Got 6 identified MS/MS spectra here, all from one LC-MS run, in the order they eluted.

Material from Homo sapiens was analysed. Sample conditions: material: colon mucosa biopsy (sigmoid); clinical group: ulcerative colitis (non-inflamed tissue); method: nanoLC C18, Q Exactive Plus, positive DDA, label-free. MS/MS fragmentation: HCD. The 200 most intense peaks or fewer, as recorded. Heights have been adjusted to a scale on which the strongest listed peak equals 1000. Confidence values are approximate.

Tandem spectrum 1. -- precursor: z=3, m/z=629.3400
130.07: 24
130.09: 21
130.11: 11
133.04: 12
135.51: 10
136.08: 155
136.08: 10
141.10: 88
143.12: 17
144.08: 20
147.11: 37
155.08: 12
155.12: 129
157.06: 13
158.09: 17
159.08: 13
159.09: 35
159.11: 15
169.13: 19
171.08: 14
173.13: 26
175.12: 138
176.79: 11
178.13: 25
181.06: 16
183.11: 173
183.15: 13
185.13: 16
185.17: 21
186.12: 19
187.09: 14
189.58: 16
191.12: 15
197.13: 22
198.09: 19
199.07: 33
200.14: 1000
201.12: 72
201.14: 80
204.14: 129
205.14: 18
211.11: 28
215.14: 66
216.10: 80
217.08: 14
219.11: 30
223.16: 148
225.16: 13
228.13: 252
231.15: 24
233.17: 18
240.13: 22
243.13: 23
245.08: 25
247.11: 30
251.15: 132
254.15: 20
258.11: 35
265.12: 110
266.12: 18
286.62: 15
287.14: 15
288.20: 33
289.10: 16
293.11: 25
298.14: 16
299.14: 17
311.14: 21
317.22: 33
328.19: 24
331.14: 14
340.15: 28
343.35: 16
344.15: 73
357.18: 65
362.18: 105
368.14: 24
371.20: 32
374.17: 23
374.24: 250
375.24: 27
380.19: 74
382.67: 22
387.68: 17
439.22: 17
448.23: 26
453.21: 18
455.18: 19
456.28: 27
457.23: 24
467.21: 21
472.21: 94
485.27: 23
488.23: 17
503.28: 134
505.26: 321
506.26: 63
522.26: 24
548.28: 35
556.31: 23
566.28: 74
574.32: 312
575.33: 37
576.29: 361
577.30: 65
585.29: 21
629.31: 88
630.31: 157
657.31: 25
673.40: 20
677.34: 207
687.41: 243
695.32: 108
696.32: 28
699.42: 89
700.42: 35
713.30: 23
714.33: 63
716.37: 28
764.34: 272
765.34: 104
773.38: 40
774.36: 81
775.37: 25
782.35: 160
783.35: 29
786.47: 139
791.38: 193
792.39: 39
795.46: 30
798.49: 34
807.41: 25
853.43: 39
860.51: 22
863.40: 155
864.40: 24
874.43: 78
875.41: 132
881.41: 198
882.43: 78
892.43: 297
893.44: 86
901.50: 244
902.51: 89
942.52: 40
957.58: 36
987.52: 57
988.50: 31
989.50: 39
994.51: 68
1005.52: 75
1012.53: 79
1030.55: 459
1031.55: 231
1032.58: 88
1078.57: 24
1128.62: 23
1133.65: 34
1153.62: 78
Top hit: SELNGKNIEDVIAQ[Deamidated]GIGK [90%]
Theoretical neutral mass: 1884.9793 Da
Species: Homo sapiens
Fragment assignments: 1030.55 y10+ | 574.32 y6+ | 228.13 int. GIG | 374.24 y4+ | 901.50 y9+ | 687.41 y7+ | 1031.55 y10+ M+1 | 786.47 y8+ | 503.28 y5+ | 204.14 y2+ | 472.21 int. NIED | 902.51 y9+ M+1 | 1012.53 y10-H2O+ | 344.15 int. EDV | 357.18 int. ELN | 147.11 y1+ | 575.33 y6+ M+1 | 258.11 int. AQ[Deamidated]G | 317.22 y3+ | 199.07 b2-H2O+ | 371.20 int. IAQ[Deamidated]G | 375.24 y4+ M+1 | 328.19 int. DVI | 485.27 int. KNIE | 130.09 y1-NH3+ | 186.12 y2-H2O+ | 205.14 y2+ M+1 | 159.11 y3++ | 217.08 b2+

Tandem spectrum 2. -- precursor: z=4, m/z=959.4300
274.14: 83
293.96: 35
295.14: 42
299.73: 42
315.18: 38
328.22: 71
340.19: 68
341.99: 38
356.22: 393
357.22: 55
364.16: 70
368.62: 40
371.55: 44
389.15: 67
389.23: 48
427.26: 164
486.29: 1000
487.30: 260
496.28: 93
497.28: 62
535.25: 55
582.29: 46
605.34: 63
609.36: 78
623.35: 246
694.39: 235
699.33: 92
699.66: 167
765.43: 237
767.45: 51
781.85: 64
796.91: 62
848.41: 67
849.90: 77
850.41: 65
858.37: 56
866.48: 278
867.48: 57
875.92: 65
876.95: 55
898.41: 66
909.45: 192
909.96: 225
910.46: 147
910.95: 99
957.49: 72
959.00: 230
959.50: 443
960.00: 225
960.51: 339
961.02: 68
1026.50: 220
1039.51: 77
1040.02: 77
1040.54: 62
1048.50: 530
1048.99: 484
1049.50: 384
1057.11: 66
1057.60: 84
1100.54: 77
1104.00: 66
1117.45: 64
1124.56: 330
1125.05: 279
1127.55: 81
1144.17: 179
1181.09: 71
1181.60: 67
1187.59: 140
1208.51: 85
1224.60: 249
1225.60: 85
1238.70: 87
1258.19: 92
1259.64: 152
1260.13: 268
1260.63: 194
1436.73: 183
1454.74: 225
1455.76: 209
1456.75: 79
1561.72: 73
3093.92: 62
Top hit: LC[Carbamidomethyl]GC[Carbamidomethyl]YSVSSVLPGC[Carbamidomethyl]AQPWNHGETFTC[Carbamidomethyl]TAAHPELK [90%]
Theoretical neutral mass: 3833.7059 Da
Fragment assignments: 486.29 y4+ | 1048.50 y18++ | 866.48 y8+ | 487.30 y4+ M+1 | 623.35 y5+ | 765.43 y7+ | 694.39 y6+ | 1026.50 y9+ | 699.66 y18+++ M+1 | 699.33 y18+++ | 274.14 int. SVS | 1127.55 y10+ | 849.90 y15++ | 1561.72 y14+ | 364.16 int. HPE | 340.19 int. PEL | 898.41 y16-NH3++ | 1104.00 y19-NH3++ | 605.34 y5-H2O+ | 867.48 y8+ M+1 | 389.23 y3+

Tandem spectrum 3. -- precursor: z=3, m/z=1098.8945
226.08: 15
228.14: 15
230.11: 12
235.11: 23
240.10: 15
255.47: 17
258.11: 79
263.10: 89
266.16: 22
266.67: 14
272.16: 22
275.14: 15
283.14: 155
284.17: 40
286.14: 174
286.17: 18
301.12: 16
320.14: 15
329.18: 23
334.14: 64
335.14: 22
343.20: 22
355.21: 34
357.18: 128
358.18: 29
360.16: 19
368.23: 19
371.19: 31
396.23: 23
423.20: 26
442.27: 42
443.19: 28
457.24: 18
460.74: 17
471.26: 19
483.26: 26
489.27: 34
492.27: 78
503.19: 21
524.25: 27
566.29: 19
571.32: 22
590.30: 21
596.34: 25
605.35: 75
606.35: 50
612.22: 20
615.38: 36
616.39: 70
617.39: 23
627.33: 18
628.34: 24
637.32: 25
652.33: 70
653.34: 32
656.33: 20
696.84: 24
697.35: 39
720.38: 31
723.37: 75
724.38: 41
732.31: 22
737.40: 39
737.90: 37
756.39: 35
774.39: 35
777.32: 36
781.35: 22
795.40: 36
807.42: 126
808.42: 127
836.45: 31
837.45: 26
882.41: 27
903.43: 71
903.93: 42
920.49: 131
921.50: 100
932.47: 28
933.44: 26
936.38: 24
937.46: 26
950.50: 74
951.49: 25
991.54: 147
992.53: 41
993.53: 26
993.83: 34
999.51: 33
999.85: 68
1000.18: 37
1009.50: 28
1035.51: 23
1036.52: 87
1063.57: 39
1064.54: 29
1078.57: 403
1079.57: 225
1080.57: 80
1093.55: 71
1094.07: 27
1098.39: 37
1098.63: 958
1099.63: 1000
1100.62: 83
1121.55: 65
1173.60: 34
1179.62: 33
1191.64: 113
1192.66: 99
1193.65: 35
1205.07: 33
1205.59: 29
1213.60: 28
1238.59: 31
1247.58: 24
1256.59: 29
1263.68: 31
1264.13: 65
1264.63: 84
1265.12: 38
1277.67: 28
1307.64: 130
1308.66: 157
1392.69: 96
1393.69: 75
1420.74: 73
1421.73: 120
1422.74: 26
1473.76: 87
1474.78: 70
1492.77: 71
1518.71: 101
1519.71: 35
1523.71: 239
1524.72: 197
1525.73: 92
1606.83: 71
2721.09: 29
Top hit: [Acetyl]-KKVADALTNAVAHVDDMPNALSALSDLHAHK [90%]
Theoretical neutral mass: 3293.6827 Da
Species: Homo sapiens
Fragment assignments: 1078.57 y10+ | 1079.57 y10+ M+1 | 286.14 int. VAD | 283.14 int. PNA | 991.54 y9+ | 920.49 y8+ | 357.18 int. VADA | 808.42 y7+ M+1 | 807.42 y7+ | 1191.64 y11+ | 921.50 y8+ M+1 | 1192.66 y11+ M+1 | 1473.76 y14+ | 1264.63 y24++ M+1 | 1080.57 y10+ M+2 | 258.11 int. ADA | 492.27 y4+ | 605.35 y5+ | 999.85 y29+++ M+1 | 1264.13 y24++ | 992.53 y9+ M+1 | 284.17 y2+ | 737.40 y14++ | 1000.18 y29+++ M+2 | 737.90 y14++ M+1 | 355.21 y3+ | 1205.07 y23-NH3++ | 999.51 y29+++ | 371.19 int. ADAL | 720.38 y6+ | 358.18 int. VADA M+1 | 1213.60 y23++ | 993.53 y9+ M+2 | 423.20 int. AHVD | 483.26 int. PNALS | 329.18 int. LTN | 396.23 int. PNAL | 266.16 y2-H2O+ | 272.16 int. ALS | 343.20 int. ALSA | 460.74 y8++

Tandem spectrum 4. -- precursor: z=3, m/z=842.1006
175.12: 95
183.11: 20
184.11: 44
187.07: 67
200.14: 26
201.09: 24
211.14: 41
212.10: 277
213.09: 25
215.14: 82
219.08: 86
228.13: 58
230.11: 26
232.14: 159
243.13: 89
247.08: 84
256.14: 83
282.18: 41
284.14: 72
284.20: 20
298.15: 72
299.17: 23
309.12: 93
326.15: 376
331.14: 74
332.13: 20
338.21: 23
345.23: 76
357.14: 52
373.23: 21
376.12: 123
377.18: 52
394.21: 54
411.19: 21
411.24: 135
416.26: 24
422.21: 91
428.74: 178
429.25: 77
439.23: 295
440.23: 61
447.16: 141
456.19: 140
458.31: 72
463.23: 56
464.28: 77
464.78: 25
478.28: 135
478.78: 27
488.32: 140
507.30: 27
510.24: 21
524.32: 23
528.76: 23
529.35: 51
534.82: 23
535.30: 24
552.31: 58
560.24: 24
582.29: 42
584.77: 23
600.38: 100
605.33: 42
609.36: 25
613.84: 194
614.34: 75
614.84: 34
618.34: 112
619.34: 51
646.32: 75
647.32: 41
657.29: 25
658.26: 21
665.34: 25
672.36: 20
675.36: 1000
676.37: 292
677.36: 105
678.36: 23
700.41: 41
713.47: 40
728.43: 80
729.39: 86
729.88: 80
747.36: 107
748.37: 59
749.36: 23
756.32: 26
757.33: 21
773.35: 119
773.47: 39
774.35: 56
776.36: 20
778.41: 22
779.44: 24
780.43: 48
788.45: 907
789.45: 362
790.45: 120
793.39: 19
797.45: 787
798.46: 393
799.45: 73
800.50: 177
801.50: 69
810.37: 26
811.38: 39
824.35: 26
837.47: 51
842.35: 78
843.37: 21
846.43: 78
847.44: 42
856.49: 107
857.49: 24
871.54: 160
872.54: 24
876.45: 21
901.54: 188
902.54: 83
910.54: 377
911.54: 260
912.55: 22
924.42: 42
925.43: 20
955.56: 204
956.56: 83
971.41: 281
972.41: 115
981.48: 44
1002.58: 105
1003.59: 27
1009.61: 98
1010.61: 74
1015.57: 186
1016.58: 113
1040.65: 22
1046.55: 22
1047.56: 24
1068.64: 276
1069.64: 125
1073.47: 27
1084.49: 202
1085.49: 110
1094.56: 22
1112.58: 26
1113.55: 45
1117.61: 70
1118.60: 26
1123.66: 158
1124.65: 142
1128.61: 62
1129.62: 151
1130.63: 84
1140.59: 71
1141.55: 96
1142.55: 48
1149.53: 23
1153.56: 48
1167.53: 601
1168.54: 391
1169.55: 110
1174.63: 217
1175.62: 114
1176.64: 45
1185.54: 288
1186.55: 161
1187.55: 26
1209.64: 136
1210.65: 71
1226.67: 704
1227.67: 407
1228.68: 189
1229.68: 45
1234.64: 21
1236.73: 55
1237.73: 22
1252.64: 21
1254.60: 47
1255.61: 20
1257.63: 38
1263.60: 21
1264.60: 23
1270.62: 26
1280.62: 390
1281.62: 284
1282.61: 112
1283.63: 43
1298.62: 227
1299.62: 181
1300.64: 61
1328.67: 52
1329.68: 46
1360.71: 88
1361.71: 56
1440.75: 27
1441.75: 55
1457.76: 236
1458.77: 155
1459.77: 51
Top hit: DASTQTTHELTIPNNLIGC[Carbamidomethyl]IIGR [99%]
Theoretical neutral mass: 2523.2751 Da
Species: Homo sapiens
Fragment assignments: 675.36 y6+ | 788.45 y7+ | 1226.67 y11+ | 1167.53 b11-H2O+ | 1227.67 y11+ M+1 | 1168.54 b11-H2O+ M+1 | 1280.62 b12-H2O+ | 326.15 int. PNN | 789.45 y7+ M+1 | 439.23 int. IPNN | 676.37 y6+ M+1 | 1185.54 b11+ | 1281.62 b12-H2O+ M+1 | 971.41 b9+ | 212.10 int. PN | 1298.62 b12+ | 1084.49 b10+ | 613.84 y11++ | 1228.68 y11+ M+2 | 901.54 y8+ | 1015.57 y9+ | 1299.62 b12+ M+1 | 1186.55 b11+ M+1 | 232.14 y2+ | 1129.62 y10+ | 1209.64 y11-NH3+ | 790.45 y7+ M+2 | 972.41 b9+ M+1 | 1016.58 y9+ M+1 | 1282.61 b12-H2O+ M+2 | 618.34 y5+ | 1169.55 b11-H2O+ M+2 | 677.36 y6+ M+2 | 175.12 y1+ | 243.13 int. EL | 1130.63 y10+ M+1 | 902.54 y8+ M+1 | 215.14 int. LT | 345.23 y3+ | 614.34 y11++ M+1 | 331.14 int. IGC[Carbamidomethyl] | 458.31 y4+ | 1210.65 y11-NH3+ M+1 | 187.07 b2+ | 440.23 int. IPNN M+1 | 228.13 int. NL | 552.31 int. PNNLI | 357.14 b4-H2O+ | 619.34 y5+ M+1 | 1229.68 y11+ M+3 | 184.11 int. PN-CO | 605.33 y11-NH3++ | 211.14 int. IP | 824.35 b8-H2O+ | 1187.55 b11+ M+2 | 230.11 int. TQ | 200.14 int. NL-CO | 284.20 int. LIG

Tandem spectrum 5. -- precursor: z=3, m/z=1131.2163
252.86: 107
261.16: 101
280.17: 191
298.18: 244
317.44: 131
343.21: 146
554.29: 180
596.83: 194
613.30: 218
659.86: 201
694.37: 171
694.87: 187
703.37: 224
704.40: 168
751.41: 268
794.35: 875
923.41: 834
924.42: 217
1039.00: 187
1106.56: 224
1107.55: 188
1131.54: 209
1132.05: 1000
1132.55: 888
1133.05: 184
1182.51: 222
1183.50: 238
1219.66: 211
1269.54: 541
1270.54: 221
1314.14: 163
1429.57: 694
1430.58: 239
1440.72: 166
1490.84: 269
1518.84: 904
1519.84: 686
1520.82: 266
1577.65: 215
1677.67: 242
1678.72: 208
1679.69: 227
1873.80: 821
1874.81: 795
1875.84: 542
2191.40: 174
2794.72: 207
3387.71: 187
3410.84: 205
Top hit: INDGGRPPLEGIVSLPVTFC[Carbamidomethyl]SC[Carbamidomethyl]VEGSC[Carbamidomethyl]FRPA [90%]
Theoretical neutral mass: 3390.6159 Da
Species: Homo sapiens
Fragment assignments: 1518.84 b15+ | 794.35 y7+ | 923.41 y8+ | 1873.80 y16+ | 1874.81 y16+ M+1 | 1429.57 y12+ | 1519.84 b15+ M+1 | 1269.54 y11+ | 1490.84 a15+ | 751.41 b15-NH3++ | 298.18 int. SLP | 1677.67 y14+ | 1430.58 y12+ M+1 | 1183.50 y10+ M+1 | 1106.56 b11+ | 703.37 b14++ | 1182.51 y10+ | 1270.54 y11+ M+1 | 613.30 b6+ | 924.42 y8+ M+1 | 1219.66 b12+ | 659.86 b13++ | 280.17 int. SLP-H2O | 1107.55 b11+ M+1 | 694.87 b14-NH3++ | 694.37 b14-H2O++ | 343.21 y3+

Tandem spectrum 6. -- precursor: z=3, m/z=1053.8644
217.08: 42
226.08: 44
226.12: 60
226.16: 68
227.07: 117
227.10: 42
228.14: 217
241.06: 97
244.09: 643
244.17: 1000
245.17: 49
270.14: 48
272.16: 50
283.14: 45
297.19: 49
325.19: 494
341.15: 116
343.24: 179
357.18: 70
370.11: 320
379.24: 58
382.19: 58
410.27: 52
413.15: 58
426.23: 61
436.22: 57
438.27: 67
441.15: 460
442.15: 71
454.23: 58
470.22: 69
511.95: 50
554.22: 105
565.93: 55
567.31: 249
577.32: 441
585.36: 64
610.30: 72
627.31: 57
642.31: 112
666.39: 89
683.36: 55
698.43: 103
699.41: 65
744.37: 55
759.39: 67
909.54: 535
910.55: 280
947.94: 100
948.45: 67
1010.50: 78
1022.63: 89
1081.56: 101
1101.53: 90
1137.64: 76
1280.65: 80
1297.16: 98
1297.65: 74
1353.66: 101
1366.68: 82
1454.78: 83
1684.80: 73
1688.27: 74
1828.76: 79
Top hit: DQPINTTDLPFHIDWNDDLPLNIEVPK [90%]
Theoretical neutral mass: 3158.5560 Da
Species: Homo sapiens
Fragment assignments: 244.17 y2+ | 244.09 b2+ | 909.54 y8+ | 325.19 int. PIN | 910.55 y8+ M+1 | 567.31 int. PLNIE | 228.14 int. IN | 343.24 y3+ | 227.07 b2-NH3+ | 341.15 b3+ | 642.31 int. PINTTD | 1353.66 y23++ | 1081.56 y18++ | 666.39 int. PLNIEV | 1022.63 y9+ | 1137.64 y10+ | 610.30 int. PFHID | 357.18 int. NIE | 226.16 y2-H2O+ | 438.27 int. LPLN | 699.41 y6+ | 585.36 y5+ | 426.23 a4+ | 226.12 int. QP | 382.19 int. PFH | 454.23 b4+ | 436.22 b4-H2O+ | 245.17 y2+ M+1 | 226.08 b2-H2O+ | 217.08 int. TD